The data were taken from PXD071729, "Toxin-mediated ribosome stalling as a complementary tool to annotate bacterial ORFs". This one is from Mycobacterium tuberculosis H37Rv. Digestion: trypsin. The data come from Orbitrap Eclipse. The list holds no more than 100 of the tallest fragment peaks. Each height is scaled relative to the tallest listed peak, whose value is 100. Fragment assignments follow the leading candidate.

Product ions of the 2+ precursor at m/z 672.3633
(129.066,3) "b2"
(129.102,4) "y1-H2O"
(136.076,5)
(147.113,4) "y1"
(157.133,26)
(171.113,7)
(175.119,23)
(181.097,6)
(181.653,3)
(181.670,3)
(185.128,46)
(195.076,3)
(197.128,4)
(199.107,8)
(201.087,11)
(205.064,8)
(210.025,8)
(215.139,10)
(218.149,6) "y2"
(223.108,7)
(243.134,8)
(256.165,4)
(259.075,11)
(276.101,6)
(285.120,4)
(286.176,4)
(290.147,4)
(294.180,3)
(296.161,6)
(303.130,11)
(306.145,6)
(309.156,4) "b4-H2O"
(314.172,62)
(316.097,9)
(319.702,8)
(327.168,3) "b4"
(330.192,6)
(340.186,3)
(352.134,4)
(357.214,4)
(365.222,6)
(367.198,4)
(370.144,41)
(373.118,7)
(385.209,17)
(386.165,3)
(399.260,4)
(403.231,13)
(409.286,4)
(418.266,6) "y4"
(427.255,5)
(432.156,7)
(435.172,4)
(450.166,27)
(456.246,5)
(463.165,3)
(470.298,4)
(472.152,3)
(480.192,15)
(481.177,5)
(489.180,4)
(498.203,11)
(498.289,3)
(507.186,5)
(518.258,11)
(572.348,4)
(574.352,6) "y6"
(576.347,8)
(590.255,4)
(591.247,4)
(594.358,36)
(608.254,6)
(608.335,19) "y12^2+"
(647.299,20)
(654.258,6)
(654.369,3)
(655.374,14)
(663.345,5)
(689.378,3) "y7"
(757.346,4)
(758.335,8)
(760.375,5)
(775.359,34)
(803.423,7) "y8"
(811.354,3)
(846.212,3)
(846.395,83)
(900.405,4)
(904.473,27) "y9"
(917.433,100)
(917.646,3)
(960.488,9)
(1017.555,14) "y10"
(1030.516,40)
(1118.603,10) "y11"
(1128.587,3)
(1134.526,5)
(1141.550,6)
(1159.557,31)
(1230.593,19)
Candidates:
1) GAPTITNDGVSIAK, probability 90%
Mods: none
Calculated monoisotopic mass: 1342.7092 Da
Precursor error: +2.1 ppm
Intensity explained: 10%
Backbone bonds with an ion: 10 of 13
Protein match: Chaperonin GroEL 2 (groEL2, P9WPE7)
Location: 44-57
Organism: Mycobacterium tuberculosis
Observed mass: 1342.712 Da
Specificity: one end was not made by the enzyme